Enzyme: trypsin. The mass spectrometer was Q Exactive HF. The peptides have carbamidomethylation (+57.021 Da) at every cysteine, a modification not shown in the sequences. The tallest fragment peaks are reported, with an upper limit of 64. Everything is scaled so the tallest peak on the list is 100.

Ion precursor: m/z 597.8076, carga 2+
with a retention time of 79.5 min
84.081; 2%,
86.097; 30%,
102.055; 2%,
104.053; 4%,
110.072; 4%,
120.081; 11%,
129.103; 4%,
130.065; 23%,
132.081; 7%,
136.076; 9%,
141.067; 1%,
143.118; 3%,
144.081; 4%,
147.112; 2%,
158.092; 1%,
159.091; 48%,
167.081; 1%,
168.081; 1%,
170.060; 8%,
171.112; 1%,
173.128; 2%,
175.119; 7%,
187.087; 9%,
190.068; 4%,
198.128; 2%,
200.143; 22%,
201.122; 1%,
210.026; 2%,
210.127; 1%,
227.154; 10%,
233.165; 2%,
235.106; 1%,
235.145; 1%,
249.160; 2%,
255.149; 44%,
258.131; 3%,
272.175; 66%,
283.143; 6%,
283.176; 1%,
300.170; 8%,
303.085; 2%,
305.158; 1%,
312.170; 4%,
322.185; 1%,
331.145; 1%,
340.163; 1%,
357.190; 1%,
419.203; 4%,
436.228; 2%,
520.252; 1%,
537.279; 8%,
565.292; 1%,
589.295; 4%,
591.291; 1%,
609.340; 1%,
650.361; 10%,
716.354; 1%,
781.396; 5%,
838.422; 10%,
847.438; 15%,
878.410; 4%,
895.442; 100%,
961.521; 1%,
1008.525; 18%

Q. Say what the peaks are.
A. [(86.10, "imm. L/I"), (104.05, "imm. M"), (120.08, "imm. F"), (143.12, "int(LG-CO)"), (158.09, "y_1-NH3"), (159.09, "imm. W"), (171.11, "int(LG)"), (175.12, "y_1"), (272.18, "a_2"), (300.17, "b_2"), (305.16, "y_2-NH3"), (322.19, "y_2"), (357.19, "b_3"), (419.20, "y_3-NH3"), (436.23, "y_3"), (520.25, "y_4-NH3"), (537.28, "y_4"), (589.30, "p-NH3^2+"), (650.36, "y_5"), (781.40, "y_6"), (838.42, "y_7"), (878.41, "y_8-NH3"), (895.44, "y_8"), (1008.53, "y_9")]

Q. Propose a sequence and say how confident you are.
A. WLGGMLTNFR
Reliability: 0.99